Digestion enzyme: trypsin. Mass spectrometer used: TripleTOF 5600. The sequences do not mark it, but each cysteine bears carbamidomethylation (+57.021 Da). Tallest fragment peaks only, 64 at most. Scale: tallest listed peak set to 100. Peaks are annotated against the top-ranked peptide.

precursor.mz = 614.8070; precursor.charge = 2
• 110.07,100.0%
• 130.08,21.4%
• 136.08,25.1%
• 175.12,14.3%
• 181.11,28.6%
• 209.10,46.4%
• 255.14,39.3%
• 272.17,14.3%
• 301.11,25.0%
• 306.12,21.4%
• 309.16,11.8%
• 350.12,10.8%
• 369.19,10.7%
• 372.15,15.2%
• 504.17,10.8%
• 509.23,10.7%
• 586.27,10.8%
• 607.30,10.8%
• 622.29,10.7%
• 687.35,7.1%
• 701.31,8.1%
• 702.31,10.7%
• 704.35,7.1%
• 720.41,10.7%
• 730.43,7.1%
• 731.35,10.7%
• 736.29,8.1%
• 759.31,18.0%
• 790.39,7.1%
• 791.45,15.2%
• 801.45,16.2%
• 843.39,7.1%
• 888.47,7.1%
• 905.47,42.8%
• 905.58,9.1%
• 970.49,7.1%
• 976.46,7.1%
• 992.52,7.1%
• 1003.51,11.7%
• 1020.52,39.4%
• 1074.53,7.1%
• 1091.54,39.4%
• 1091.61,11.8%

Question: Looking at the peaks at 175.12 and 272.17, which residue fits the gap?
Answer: Peak-to-peak difference 97.05; matches proline (P), residue mass 97.05.

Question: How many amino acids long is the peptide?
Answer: Number of residues: 11.

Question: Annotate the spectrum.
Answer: y1 at 175.12, y2 at 272.17, y6 at 720.41, y7 at 791.45, y8 at 905.47, y9 at 1020.52, y10 at 1091.54, b2 at 209.10, b6 at 622.29, y2-NH3 at 255.14, y8-NH3 at 888.47, y10-NH3 at 1074.53, b3-H2O at 306.12, a2 at 181.11, internal ADN at 301.11, Imm-H at 110.07

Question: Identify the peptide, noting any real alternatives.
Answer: HADNALTFSPR
Probability: 0.99

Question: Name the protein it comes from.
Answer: Large ribosomal subunit protein uL6 (rplF, A0A332J0P0), residues 45 to 55.

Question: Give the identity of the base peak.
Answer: The m/z 110.07 peak is Imm-H, meaning the immonium ion of histidine.

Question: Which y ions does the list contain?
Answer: y1, y2, y6, y7, y8, y9 and y10.

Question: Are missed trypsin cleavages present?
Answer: Missed sites: 0.